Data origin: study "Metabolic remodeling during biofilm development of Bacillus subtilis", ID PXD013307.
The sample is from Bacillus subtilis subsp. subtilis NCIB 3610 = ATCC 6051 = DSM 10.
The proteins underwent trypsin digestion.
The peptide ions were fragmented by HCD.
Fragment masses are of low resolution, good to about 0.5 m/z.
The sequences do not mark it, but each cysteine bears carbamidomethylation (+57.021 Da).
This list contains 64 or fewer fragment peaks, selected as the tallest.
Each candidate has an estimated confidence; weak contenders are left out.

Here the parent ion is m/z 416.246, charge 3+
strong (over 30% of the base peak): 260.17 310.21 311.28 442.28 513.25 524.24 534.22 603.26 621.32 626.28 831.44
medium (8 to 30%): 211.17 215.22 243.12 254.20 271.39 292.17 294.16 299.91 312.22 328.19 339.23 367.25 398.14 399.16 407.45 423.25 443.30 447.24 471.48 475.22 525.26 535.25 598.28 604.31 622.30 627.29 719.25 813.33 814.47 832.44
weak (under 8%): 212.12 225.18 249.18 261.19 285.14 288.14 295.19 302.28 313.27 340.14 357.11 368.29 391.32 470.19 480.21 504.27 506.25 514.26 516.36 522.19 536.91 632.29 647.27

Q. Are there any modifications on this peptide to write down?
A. No, there is none to report.

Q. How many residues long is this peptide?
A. Residue count: 11.

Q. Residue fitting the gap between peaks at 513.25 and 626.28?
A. The distance between the peaks is 113.03, which fits the residue mass of leucine or isoleucine (L/I), 113.08.

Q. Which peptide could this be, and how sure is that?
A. GVMKPIPTLYK 99%

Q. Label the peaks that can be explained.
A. 310.21 = y2 | 423.25 = y3 | 524.24 = y4 | 621.32 = y5 | 311.28 = y5^2 | 831.44 = y7 | 480.21 = y8^2 | 288.14 = b3 | 513.25 = b5 | 626.28 = b6 | 292.17 = y2-H2O | 506.25 = y4-H2O | 398.14 = b4-H2O | 399.16 = b4-NH3 | 260.17 = a3 | 514.26 = b5+i | 525.26 = y4+i | 622.30 = y5+i | 627.29 = b6+i | 832.44 = y7+i

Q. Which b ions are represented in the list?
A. b3, b5 and b6.

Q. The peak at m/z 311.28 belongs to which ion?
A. m/z 311.28 is y5^2: the last 5 residues (PTLYK), charge 2+.

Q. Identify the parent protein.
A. Chorismate synthase (aroC, P31104), residues 310 to 320.

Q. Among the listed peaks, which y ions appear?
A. y2, y3, y4, y5, y7 and y8.